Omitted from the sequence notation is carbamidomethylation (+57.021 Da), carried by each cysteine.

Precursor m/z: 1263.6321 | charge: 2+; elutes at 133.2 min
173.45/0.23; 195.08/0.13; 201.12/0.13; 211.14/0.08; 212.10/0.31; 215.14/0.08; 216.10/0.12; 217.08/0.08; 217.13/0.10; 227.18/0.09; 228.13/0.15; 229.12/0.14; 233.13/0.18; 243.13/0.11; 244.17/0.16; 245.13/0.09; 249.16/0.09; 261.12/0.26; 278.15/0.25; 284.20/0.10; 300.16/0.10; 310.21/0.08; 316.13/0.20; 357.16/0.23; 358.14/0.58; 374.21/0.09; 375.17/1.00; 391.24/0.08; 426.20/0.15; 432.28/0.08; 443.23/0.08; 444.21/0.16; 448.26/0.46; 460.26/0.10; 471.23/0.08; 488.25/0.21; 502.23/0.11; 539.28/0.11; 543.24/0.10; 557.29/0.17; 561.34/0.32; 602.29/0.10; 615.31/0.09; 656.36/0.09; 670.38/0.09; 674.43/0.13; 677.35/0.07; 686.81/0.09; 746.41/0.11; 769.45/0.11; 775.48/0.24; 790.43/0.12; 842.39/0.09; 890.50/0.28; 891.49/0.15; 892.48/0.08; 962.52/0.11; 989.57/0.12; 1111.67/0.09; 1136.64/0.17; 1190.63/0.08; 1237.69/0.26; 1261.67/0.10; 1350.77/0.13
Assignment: NPYINNSDEEITFVDTLLGLMK
Match confidence: confident, 99%
PTMs: none; Molecular formula: C112H176N26O38S; Calculated mass: 2525.2360 Da; Bonds covered: 15 of 21; Protein match: ATPase (HMPREF0397_1994, D5RFK9); Position in protein: 123-144; Species: Fusobacterium nucleatum; Neutral mass: 2525.250 Da
Identified fragments:
173.45/0.23 none; 195.08/0.13 b(2)-NH3; 201.12/0.13 none; 211.14/0.08 none; 212.10/0.31 b(2); 215.14/0.08 int(IT); 216.10/0.12 none; 217.08/0.08 int(DT); 217.13/0.10 none; 227.18/0.09 int(LL); 228.13/0.15 int(IN); 229.12/0.14 none; 233.13/0.18 none; 243.13/0.11 int(EI); 244.17/0.16 none; 245.13/0.09 none; 249.16/0.09 none; 261.12/0.26 y(2)-NH3; 278.15/0.25 y(2); 284.20/0.10 int(LLG); 300.16/0.10 none; 310.21/0.08 none; 316.13/0.20 none; 357.16/0.23 b(3)-H2O; 358.14/0.58 b(3)-NH3; 374.21/0.09 y(3)-NH3; 375.17/1.00 b(3); 391.24/0.08 y(3); 426.20/0.15 none; 432.28/0.08 none; 443.23/0.08 none; 444.21/0.16 none; 448.26/0.46 y(4); 460.26/0.10 a(4); 471.23/0.08 b(4)-NH3; 488.25/0.21 b(4); 502.23/0.11 none; 539.28/0.11 none; 543.24/0.10 none; 557.29/0.17 none; 561.34/0.32 y(5); 602.29/0.10 b(5); 615.31/0.09 none; 656.36/0.09 none; 670.38/0.09 none; 674.43/0.13 y(6); 677.35/0.07 none; 686.81/0.09 none; 746.41/0.11 none; 769.45/0.11 none; 775.48/0.24 y(7); 790.43/0.12 none; 842.39/0.09 none; 890.50/0.28 y(8); 891.49/0.15 none; 892.48/0.08 none; 962.52/0.11 none; 989.57/0.12 y(9); 1111.67/0.09 none; 1136.64/0.17 y(10); 1190.63/0.08 none; 1237.69/0.26 y(11); 1261.67/0.10 none; 1350.77/0.13 y(12)

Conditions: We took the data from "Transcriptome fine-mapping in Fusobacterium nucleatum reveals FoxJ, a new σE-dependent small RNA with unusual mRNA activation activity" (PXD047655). The origin of the sample is Fusobacterium nucleatum subsp. nucleatum ATCC 23726. The study maps transcript 5' and 3' ends in Fusobacterium nucleatum and characterises FoxJ, a sigma E-dependent small RNA. Proteomics compared cells overexpressing FoxJ from a plasmid with empty-plasmid controls, by analysis of an excised SDS gel band and by label-free total proteome analysis. The peptides come from proteins digested with trypsin. Mass spectrometer: Orbitrap Fusion. Fragmentation method: HCD.